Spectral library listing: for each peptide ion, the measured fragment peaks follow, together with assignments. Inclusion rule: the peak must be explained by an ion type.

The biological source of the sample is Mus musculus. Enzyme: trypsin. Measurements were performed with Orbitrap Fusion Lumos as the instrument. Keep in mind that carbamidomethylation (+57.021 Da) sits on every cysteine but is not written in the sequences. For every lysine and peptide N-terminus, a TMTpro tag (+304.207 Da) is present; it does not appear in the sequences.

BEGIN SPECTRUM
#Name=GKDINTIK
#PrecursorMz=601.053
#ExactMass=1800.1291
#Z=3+
#m/z,相対強度 [%],帰属
305.22,56,tag ion
362.23,12,b1
451.32,100,y1
455.29,67,b3++
564.41,24,y2
568.86,15,b5++
619.38,18,b6++
665.45,34,y3
779.49,29,y4
892.58,23,y5
1136.68,15,b5
END SPECTRUM
Certainty: 99%

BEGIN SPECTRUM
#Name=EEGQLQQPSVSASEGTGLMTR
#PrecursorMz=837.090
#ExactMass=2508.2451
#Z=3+
#m/z,相対強度 [%],帰属
101.07,24,immonium Q
175.12,17,y1
434.26,16,b1
563.30,14,b2
620.33,16,b3
720.38,22,a4
735.38,16,y7
748.38,100,b4
861.47,33,b5
951.47,19,y9
989.53,19,b6
1022.51,20,y10
1109.53,32,y11
1392.69,26,y14
END SPECTRUM
Certainty: 99%

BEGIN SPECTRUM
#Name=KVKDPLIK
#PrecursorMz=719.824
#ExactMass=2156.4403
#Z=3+
#m/z,相対強度 [%],帰属
305.22,81,tag ion
451.32,97,y1
564.41,49,y2
692.46,58,b4++
737.52,30,b1
774.54,100,y4
854.07,17,b7++
END SPECTRUM
Certainty: 98%

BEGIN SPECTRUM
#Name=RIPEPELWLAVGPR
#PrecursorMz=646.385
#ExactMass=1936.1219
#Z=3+
#m/z,相対強度 [%],帰属
102.06,16,immonium E
158.09,18,y1-NH3
159.09,76,immonium W
175.12,30,y1
231.16,21,b1++
255.15,29,y2-NH3
272.18,21,y2
305.22,62,tag ion
312.17,46,y3-NH3
329.20,24,y3
340.19,19,internal-IPE
400.75,24,b4++
499.30,35,y5
513.81,30,b6++
557.37,51,b2-NH3
570.34,42,b7++
612.39,40,y6
633.86,20,y11++
663.38,40,b8++
755.46,20,b10++
783.47,23,b4-NH3
798.47,36,y7
911.55,44,y8
1137.66,100,y10
1363.74,54,y12
END SPECTRUM
Certainty: 99%

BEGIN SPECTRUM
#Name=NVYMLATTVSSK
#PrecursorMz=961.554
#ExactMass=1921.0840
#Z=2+
#m/z,相対強度 [%],帰属
136.08,14,immonium Y
305.22,45,tag ion
391.26,12,a1
419.26,98,b1
451.32,50,y1
490.33,20,a2
518.33,63,b2
538.35,43,y2
625.39,54,y3
653.40,18,a3
664.36,10,b3-NH3
681.39,100,b3
724.45,20,y4
784.44,14,a4
812.43,98,b4
825.50,24,y5
925.52,63,b5
926.55,30,y6
996.57,39,b6
997.58,26,y7
1079.59,12,b7-H2O
1097.60,18,b7
1110.68,20,y8
1180.64,17,b8-H2O
END SPECTRUM
Certainty: 99%

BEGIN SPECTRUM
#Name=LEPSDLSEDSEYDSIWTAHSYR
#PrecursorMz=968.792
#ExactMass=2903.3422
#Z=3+
#m/z,相対強度 [%],帰属
102.06,8,immonium E
110.07,12,immonium H
136.08,18,immonium Y
159.09,13,immonium W
173.13,4,internal-LS-CO
175.12,11,y1
189.09,6,internal-SE-CO
199.07,6,internal-SE-H2O
201.12,4,internal-LS
203.07,4,internal-SD
217.08,14,internal-SE
225.10,4,internal-HS
279.10,4,internal-YD
282.11,10,internal-PSD-H2O
300.12,15,internal-PSD
305.22,4,tag ion
314.10,9,internal-SED-H2O
332.11,11,internal-SED
338.18,5,y2
348.12,4,internal-YDS-H2O
366.13,3,internal-YDS
390.31,5,a1
418.30,23,b1
425.22,15,y3
452.21,4,y7-NH3++
460.73,3,y7++
519.35,6,a2
545.25,7,y4-NH3
547.34,90,b2
562.28,19,y4
633.31,24,y5
713.42,3,b4-H2O
717.34,3,y6-NH3
731.43,12,b4
734.36,35,y6
828.45,5,b5-H2O
846.46,100,b5
903.42,6,y7-NH3
920.44,58,y7
959.54,29,b6
1028.57,8,b7-H2O
1033.53,14,y8
1046.57,12,b7
1120.56,32,y9
1175.62,7,b8
1218.56,4,y10-NH3
1235.59,24,y10
1290.64,8,b9
1398.65,17,y11
1506.71,3,b11
1527.69,4,y12
1614.73,5,y13
END SPECTRUM
Certainty: 99%